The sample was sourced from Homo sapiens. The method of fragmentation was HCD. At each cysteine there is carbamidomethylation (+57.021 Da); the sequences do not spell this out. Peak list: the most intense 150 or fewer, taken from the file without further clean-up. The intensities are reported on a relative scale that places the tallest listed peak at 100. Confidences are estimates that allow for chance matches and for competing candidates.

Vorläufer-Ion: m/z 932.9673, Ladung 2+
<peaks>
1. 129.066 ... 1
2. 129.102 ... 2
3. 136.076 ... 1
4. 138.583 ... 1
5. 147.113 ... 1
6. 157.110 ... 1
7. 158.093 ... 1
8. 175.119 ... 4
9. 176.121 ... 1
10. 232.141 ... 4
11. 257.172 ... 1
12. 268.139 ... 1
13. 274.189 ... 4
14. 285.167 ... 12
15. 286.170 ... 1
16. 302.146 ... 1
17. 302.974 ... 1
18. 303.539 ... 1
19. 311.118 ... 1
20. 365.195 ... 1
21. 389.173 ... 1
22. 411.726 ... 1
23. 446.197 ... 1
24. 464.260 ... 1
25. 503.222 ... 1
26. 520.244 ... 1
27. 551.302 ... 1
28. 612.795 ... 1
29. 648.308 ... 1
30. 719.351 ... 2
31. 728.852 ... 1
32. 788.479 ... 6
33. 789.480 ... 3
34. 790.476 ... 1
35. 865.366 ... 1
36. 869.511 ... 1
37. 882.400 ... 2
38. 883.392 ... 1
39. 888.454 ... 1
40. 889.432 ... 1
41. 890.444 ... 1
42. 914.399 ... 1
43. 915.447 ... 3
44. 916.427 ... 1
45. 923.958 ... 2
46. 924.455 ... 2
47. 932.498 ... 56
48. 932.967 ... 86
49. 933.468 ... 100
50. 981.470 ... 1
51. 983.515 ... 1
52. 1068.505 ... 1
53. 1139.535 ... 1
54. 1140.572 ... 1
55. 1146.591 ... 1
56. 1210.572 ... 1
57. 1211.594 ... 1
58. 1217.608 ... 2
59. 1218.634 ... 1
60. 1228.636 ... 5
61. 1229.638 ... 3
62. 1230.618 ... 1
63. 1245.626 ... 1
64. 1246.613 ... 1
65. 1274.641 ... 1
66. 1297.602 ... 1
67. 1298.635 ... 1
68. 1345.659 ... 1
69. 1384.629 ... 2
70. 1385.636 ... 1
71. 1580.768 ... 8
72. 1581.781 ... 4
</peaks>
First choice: GARPVSSAASVYAGAGGSGSR [99%]
PTMs: none; Monoisotopic mass: 1863.9187 Da; Intensity explained: 71%; Backbone bonds with an ion: 14 of 20; Source protein: Keratin, type I cytoskeletal 18 (KRT18, P05783); Residues: 25-45; Organism: Homo sapiens; Measured neutral mass: 1863.920 Da
Peak labels: [(175.119, "y1"), (520.244, "y6"), (648.308, "y8"), (719.351, "y9"), (882.400, "y10"), (981.470, "y11"), (1068.505, "y12"), (1139.535, "y13"), (1210.572, "y14"), (1297.602, "y15"), (1384.629, "y16"), (1580.768, "y18"), (129.066, "b2"), (285.167, "b3"), (983.515, "b11"), (1146.591, "b12"), (1217.608, "b13"), (1274.641, "b14"), (1345.659, "b15"), (158.093, "y1-NH3"), (302.146, "y3-NH3"), (389.173, "y4-NH3"), (446.197, "y5-NH3"), (503.222, "y6-NH3"), (865.366, "y10-NH3"), (268.139, "b3-NH3"), (365.195, "b4-NH3"), (464.260, "b5-NH3"), (551.302, "b6-NH3"), (257.172, "a3"), (923.958, "prec-H2O++"), (932.967, "prec++"), (136.076, "Imm-Y"), (176.121, "y1 iso1"), (286.170, "b3 iso1"), (924.455, "prec-H2O++ iso1"), (933.468, "prec++ iso1"), (1385.636, "y16 iso1"), (1581.781, "y18 iso1")]